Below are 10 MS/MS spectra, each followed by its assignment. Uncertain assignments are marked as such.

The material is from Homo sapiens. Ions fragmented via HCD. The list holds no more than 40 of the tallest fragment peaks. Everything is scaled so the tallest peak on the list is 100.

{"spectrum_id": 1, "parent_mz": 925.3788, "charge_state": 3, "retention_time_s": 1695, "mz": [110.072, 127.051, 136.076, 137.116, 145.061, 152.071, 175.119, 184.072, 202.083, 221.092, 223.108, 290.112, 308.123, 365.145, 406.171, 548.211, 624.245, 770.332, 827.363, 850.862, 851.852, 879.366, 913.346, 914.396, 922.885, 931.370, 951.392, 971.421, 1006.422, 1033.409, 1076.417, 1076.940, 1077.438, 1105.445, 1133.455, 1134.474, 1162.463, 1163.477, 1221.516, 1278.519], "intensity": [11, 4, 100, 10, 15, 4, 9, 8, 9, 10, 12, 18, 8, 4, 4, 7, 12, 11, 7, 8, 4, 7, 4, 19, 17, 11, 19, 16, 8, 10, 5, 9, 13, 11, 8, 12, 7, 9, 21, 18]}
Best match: GSGYSGHGGGGGGSGYSGGGSGYSSGGSGYSGR
Estimated confidence: 90%
Calculated mass: 2773.0985 Da | Cleavages seen: 11 of 32
Peaks accounted for: 136.076: Y immonium | 1221.516: y(13) | 914.396: y(10) | 1278.519: y(14) | 290.112: internal-SGY-H2O | 145.061: b(2) | 1134.474: y(12) | 931.370: b(12) | 110.072: H immonium | 221.092: internal-GY | 202.083: b(3) | 175.119: y(1) | 184.072: b(3)-H2O | 1133.455: y(27)²⁺ | 308.123: internal-SGY | 827.363: y(9) | 365.145: b(4) | 127.051: b(2)-H2O | 913.346: b(12)-H2O

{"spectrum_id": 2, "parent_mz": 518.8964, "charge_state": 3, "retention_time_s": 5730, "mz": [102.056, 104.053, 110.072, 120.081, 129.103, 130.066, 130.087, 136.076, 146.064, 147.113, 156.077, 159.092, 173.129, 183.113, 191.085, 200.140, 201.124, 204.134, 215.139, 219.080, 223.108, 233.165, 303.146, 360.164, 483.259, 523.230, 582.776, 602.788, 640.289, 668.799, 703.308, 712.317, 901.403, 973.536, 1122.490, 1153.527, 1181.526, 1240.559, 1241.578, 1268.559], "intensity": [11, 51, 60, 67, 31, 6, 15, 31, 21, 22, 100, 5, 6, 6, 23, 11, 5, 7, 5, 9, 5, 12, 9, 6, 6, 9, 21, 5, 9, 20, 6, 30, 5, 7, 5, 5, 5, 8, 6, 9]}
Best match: MSGN(+0.98)GRELGEYGFH
Estimated confidence: 99%
Calculated mass: 1553.6569 Da | Cleavages seen: 8 of 13 | Source protein: Aldehyde dehydrogenase 1A1 (ALDH1A1, P00352) | Residues: 471-484 | Organism: Homo sapiens
Peaks accounted for: 156.077: y(1) | 120.081: F immonium | 110.072: H immonium | 104.053: M immonium | 136.076: Y immonium | 712.317: y(13)²⁺ | 191.085: a(2) | 582.776: y(10)²⁺ | 668.799: y(12)²⁺ | 102.056: E immonium | 523.230: y(4) | 219.080: b(2) | 303.146: y(2) | 640.289: y(11)²⁺ | 360.164: y(3) | 703.308: y(13)-H2O²⁺

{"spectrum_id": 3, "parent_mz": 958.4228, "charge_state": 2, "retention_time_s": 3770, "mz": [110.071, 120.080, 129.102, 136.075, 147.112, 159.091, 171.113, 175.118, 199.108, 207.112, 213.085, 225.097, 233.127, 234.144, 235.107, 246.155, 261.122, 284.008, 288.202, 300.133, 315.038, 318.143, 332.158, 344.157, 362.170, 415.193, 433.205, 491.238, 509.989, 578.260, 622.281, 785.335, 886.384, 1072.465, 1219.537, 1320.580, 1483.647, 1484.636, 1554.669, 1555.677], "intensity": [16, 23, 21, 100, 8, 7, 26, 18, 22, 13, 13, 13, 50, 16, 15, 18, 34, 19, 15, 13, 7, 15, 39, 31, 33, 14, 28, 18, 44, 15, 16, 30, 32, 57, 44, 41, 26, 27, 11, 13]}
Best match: TPYAYTFWTYMMNAR
Estimated confidence: 99%
Calculated mass: 1914.8433 Da | Cleavages seen: 12 of 14 | Source protein: DNA repair nuclease/redox regulator APEX1 (APEX1, P27695) | Residues: 260-274 | Organism: Homo sapiens
Peaks accounted for: 136.075: Y immonium | 1072.465: y(8) | 233.127: internal-PY-CO | 1219.537: y(9) | 1320.580: y(10) | 332.158: internal-PYA | 261.122: internal-PY | 362.170: b(3) | 886.384: y(7) | 344.157: b(3)-H2O | 785.335: y(6) | 433.205: b(4) | 1483.647: y(11) | 171.113: a(2) | 120.080: F immonium | 199.108: b(2) | 491.238: y(4) | 175.118: y(1) | 246.155: y(2) | 622.281: y(5) | 578.260: b(5)-H2O | 235.107: internal-YA | 415.193: b(4)-H2O | 1555.677: y(12)+i | 207.112: internal-YA-CO | 1554.669: y(12) | 159.091: W immonium

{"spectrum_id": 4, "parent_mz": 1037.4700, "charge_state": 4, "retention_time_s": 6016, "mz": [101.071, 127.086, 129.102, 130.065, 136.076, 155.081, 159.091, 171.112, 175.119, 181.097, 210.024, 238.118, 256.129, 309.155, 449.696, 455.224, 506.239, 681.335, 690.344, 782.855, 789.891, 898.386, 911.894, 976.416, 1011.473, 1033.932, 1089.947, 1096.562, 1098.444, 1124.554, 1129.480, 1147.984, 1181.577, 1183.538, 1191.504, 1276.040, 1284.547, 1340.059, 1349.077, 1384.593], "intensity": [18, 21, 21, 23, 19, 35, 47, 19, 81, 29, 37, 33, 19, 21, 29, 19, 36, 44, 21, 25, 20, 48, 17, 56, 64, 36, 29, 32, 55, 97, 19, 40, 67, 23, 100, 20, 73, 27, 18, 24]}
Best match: PGAEEREELLGPTAQWSVEDEEEAVHEQC(+57.02)QHERDR with an M+1 precursor
Estimated confidence: 90%
Calculated mass: 4144.8417 Da | Cleavages seen: 16 of 34 | Source protein: Lymphocyte-specific protein 1 (LSP1, P33241) | Residues: 8-42 | Organism: Homo sapiens
Peaks accounted for: 1191.504: y(19)²⁺ | 1124.554: b(10) | 175.119: y(1) | 1284.547: y(20)²⁺ | 1181.577: b(11) | 1011.473: b(9) | 976.416: y(15)²⁺ | 1098.444: y(17)²⁺ | 898.386: b(8) | 159.091: W immonium | 681.335: b(13)-H2O²⁺ | 1147.984: y(18)²⁺ | 506.239: b(9)²⁺ | 1033.932: y(16)²⁺ | 155.081: b(2) | 238.118: y(5)³⁺ | 1096.562: a(10) | 449.696: b(8)²⁺ | 1089.947: y(17)-NH3²⁺ | 1340.059: y(21)-NH3²⁺ | 782.855: y(12)²⁺ | 127.086: a(2) | 690.344: b(13)²⁺ | 1276.040: y(20)-NH3²⁺ | 789.891: b(15)²⁺ | 256.129: internal-GPT | 171.112: internal-LG | 101.071: Q immonium | 911.894: y(14)²⁺

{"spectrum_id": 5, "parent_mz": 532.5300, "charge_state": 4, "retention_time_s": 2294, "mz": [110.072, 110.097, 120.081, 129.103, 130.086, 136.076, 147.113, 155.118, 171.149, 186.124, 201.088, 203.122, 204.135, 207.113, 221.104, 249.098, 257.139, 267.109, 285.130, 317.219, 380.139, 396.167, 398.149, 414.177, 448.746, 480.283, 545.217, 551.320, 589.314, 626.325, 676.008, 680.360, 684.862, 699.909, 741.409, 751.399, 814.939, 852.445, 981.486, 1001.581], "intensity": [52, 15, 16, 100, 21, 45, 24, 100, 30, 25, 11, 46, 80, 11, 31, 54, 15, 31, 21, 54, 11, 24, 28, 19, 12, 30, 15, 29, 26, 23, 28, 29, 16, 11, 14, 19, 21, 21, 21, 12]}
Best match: (+43.01)-ISAMVLTKMKETAEAYLGK
Estimated confidence: 90%
Calculated mass: 2126.1115 Da | Cleavages seen: 10 of 18 | Source protein: Endoplasmic reticulum chaperone BiP (HSPA5, P11021) | Residues: 145-163 | Organism: Homo sapiens
Peaks accounted for: 129.103: a(1) | 204.135: y(2) | 317.219: y(3) | 136.076: Y immonium | 480.283: y(4) | 551.320: y(5) | 680.360: y(6) | 186.124: y(2)-H2O | 147.113: y(1) | 852.445: y(8) | 981.486: y(9) | 130.086: y(1)-NH3 | 751.399: y(7) | 684.862: y(12)²⁺ | 201.088: internal-AE

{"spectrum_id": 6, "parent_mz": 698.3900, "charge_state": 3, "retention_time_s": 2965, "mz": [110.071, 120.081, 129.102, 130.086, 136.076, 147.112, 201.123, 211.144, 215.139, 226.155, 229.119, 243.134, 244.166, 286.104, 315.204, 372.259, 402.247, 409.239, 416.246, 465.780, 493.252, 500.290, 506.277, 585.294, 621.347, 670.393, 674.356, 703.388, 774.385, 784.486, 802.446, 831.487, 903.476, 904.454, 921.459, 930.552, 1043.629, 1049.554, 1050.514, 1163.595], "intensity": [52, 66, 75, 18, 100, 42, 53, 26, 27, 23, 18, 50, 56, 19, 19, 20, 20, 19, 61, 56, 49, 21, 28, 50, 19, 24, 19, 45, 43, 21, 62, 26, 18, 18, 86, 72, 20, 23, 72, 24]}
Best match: KHNQLPLVIEFTEQTAPK
Estimated confidence: 90%
Calculated mass: 2092.1317 Da | Cleavages seen: 10 of 17 | Source protein: Protein disulfide-isomerase (P4HB, P07237) | Residues: 230-247 | Organism: Homo sapiens
Peaks accounted for: 921.459: y(8) | 129.102: y(1)-H2O | 930.552: b(8) | 1050.514: y(9) | 120.081: F immonium | 416.246: y(4) | 465.780: b(8)²⁺ | 244.166: y(2) | 110.071: H immonium | 243.134: internal-IE | 493.252: internal-HNQL | 774.385: y(7) | 147.112: y(1) | 215.139: internal-IE-CO | 831.487: b(7) | 211.144: internal-LP | 1163.595: y(10) | 226.155: y(2)-H2O | 1043.629: b(9) | 315.204: y(3) | 621.347: b(5) | 904.454: y(8)-NH3 | 130.086: y(1)-NH3

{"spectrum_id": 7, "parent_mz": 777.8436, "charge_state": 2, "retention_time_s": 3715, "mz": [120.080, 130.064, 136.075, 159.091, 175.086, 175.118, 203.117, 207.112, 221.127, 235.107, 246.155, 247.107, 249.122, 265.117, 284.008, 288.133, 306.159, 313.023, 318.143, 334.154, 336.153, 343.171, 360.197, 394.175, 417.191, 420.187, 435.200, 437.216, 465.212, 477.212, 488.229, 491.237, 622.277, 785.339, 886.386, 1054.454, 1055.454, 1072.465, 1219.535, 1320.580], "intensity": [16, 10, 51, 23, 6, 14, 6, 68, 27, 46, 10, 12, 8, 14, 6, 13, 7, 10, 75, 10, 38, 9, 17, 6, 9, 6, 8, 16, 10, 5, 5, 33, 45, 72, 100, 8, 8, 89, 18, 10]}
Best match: AYTFWTYMMNAR
Estimated confidence: 99%
Calculated mass: 1553.6795 Da | Cleavages seen: 10 of 11 | Source protein: DNA repair nuclease/redox regulator APEX1 (APEX1, P27695) | Residues: 263-274 | Organism: Homo sapiens
Peaks accounted for: 886.386: y(7) | 1072.465: y(8) | 318.143: b(3)-H2O | 785.339: y(6) | 207.112: a(2) | 136.075: Y immonium | 235.107: b(2) | 622.277: y(5) | 336.153: b(3) | 491.237: y(4) | 221.127: internal-TF-CO | 159.091: W immonium | 1219.535: y(9) | 360.197: y(3) | 120.080: F immonium | 265.117: internal-YT | 175.118: y(1) | 288.133: internal-WT | 247.107: internal-YT-H2O | 334.154: internal-FW | 465.212: b(4)-H2O | 1320.580: y(10) | 246.155: y(2) | 343.171: y(3)-NH3 | 417.191: internal-TFW-H2O | 435.200: internal-TFW | 249.122: internal-TF | 1055.454: y(8)-H2O+i | 1054.454: y(8)-H2O | 306.159: internal-FW-CO

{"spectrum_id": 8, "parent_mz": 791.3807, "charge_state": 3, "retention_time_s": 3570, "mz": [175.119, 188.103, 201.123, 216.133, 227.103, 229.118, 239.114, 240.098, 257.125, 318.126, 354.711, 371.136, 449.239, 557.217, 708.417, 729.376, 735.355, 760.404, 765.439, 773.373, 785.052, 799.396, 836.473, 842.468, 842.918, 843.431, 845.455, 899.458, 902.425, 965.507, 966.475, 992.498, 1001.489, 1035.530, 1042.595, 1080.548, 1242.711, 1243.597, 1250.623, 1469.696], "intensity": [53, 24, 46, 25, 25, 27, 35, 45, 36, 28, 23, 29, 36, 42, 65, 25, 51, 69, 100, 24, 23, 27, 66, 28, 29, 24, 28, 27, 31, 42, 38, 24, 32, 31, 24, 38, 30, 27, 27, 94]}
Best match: QQMWISKPEYDEAGPSIVHR with an M+1 precursor
Estimated confidence: 70%
Other possibilities: Q(+0.98)QMWISKPEYDEAGPSIVHR, probability 15%
Source protein: Actin, gamma-enteric smooth muscle (ACTG2, P63267) | Residues: 354-373 | Organism: Homo sapiens
Peaks accounted for for the first candidate: 765.439: y(7) | 1469.696: y(13) | 836.473: y(8) | 708.417: y(6) | 175.119: y(1) | 735.355: y(13)²⁺ | 201.123: internal-IS | 240.098: b(2)-NH3 | 557.217: b(4)-NH3 | 965.507: y(9) | 1080.548: y(10) | 257.125: b(2) | 239.114: b(2)-H2O | 842.918: y(15)²⁺ | 371.136: b(3)-NH3 | 318.126: internal-MW | 799.396: y(14)²⁺ | 1243.597: y(11) | 899.458: y(16)²⁺ | 216.133: internal-SK | 227.103: internal-PE | 992.498: y(17)²⁺ | 354.711: y(6)²⁺ | 785.052: precursor-H2O³⁺

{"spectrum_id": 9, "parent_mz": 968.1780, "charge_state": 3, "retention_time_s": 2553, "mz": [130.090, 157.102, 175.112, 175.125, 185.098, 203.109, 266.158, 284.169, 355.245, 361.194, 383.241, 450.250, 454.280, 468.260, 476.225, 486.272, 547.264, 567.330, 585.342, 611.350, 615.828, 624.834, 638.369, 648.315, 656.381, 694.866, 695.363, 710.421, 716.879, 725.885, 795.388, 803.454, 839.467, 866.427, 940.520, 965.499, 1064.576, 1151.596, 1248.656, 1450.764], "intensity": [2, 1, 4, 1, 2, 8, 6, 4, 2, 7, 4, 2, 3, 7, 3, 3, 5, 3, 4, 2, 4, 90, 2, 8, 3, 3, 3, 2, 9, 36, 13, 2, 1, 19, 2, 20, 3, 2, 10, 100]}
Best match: GKQAKVLENAEGARTTPSVVAFTADGER
Estimated confidence: 60%
Peaks accounted for: 795.388: y(15)-NH3²⁺ | 1151.596: b(11)-NH3

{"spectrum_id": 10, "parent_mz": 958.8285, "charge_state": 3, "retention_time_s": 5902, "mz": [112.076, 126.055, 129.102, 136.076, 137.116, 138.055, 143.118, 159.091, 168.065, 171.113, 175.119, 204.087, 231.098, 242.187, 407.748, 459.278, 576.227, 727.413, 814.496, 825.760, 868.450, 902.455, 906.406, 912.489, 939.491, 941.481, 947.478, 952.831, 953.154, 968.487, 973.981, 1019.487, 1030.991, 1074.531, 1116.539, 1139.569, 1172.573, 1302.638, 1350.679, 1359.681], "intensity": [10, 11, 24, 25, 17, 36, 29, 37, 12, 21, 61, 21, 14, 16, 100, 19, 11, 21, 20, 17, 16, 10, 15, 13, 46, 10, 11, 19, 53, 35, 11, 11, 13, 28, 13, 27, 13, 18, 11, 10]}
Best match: AVTELGRPDAEYWNSQKDLLEQRR
Estimated confidence: 90%
Calculated mass: 2873.4420 Da | Cleavages seen: 8 of 23
Peaks accounted for: 407.748: y(6)²⁺ | 175.119: y(1) | 953.154: precursor-NH3³⁺ | 939.491: b(9) | 159.091: W immonium | 968.487: y(15)²⁺ | 143.118: a(2) | 1074.531: y(17)²⁺ | 1139.569: b(11) | 136.076: Y immonium | 727.413: b(7) | 171.113: b(2) | 814.496: y(6) | 459.278: y(3) | 952.831: precursor-H2O³⁺ | 1302.638: b(12) | 868.450: y(13)²⁺ | 231.098: internal-TE | 912.489: y(7)-NH3 | 1030.991: b(18)²⁺ | 1172.573: y(19)-NH3²⁺ | 576.227: internal-PDAEY | 1350.679: b(23)²⁺